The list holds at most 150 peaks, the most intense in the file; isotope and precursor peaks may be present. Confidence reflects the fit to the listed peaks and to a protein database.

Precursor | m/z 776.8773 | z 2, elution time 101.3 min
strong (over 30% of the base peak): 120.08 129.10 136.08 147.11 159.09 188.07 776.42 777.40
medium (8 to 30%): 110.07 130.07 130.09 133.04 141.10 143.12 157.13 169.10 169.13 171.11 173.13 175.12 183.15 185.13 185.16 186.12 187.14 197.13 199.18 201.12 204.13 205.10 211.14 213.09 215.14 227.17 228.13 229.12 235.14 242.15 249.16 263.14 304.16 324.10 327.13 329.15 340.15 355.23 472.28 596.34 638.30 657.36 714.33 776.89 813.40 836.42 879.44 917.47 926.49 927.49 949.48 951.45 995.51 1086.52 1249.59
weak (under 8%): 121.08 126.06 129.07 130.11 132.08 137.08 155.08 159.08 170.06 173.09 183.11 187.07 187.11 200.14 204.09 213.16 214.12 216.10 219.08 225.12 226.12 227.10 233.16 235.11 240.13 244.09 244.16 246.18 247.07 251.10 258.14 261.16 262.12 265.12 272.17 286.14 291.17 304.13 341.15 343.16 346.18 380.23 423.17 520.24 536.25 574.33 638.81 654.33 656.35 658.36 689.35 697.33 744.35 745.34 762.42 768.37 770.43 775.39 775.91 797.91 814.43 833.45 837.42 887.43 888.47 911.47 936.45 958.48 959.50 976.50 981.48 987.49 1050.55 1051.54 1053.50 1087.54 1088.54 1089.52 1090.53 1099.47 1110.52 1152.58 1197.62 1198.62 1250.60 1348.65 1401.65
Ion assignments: 205.10 is y1+; 304.16 is y2+; 258.14 is b2+; 714.33 is b7+; 813.40 is b8+; 926.49 is b9+; 1086.52 is b10+; 1249.59 is b11+; 1348.65 is b12+; 240.13 is b2-H2O+; 697.33 is b7-NH3+; 768.37 is p-NH3++; 214.12 is int VGG; 244.09 is int GGE; 286.14 is int GEV; 343.16 is int ENV; 536.25 is int VIC[Carbamidomethyl]Y; 133.04 is imm(C(cam)); 136.08 is imm(Y); 159.09 is imm(W); 137.08 is imm(Y) iso1; 927.49 is b9+ iso1; 1250.60 is b11+ iso1
Possible peptides:
1. KENVGGEVIC[Carbamidomethyl]YVW - 0.99
Chemical formula: C70H105N17O21S
Monoisotopic mass: 1551.7392 Da
Intensity explained: 21%
Bonds covered: 7 of 12
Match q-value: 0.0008

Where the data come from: Enzyme: trypsin.